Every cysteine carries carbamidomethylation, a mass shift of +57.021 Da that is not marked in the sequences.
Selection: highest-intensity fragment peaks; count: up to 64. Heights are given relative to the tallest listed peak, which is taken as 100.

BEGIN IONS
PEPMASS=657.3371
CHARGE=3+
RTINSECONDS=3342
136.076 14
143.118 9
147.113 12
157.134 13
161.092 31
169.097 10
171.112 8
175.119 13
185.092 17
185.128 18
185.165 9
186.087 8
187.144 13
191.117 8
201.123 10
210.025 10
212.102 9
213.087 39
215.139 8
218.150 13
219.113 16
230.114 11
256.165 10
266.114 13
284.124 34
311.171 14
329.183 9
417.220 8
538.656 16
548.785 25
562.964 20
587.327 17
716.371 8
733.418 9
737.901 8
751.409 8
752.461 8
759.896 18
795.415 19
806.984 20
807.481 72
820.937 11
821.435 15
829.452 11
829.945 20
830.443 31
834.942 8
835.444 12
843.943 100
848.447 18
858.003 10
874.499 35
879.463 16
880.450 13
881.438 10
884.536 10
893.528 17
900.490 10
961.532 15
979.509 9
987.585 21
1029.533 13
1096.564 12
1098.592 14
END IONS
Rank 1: DPAPATTFAHLDGTTVLSR - near certain
Modified residues: none
Elemental formula: C86H136N24O29
Backbone bonds with an ion: 9 of 18
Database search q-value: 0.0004
Protein match: ATP synthase subunit beta (atpD, P26527)
Location: 326-344
Neutral mass: 1968.989 Da
Order not shown by the fragments: D1-P2, T6-A9, G13-S18
Annotation:
mz,ion
175.119,y1
185.092,a2
213.087,b2
266.114,b3-H2O
284.124,b3
562.964,y16+++
733.418,y7
759.896,y14++
795.415,y15++
830.443,y8-H2O
834.942,y16-H2O++
835.444,y16-H2O++ 13C
843.943,y16++
848.447,y8
879.463,y17++
961.532,y9
1098.592,y10

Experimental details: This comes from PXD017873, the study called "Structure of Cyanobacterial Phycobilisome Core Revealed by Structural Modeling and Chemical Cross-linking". Biological source: Synechocystis sp. PCC 6803 substr. GT-S. The study aims to model the structure of the cyanobacterial phycobilisome core and its coupling to the photosystems. Isolated phycobilisome core preparations were cross-linked with an isotope-coded cross-linker, and the cross-links were identified by mass spectrometry. The cross-link restraints were combined with homology modeling. Conditions of this sample: treatment: BS3 chemical cross-linking. Protease used: trypsin. MS/MS acquired on Q Exactive HF.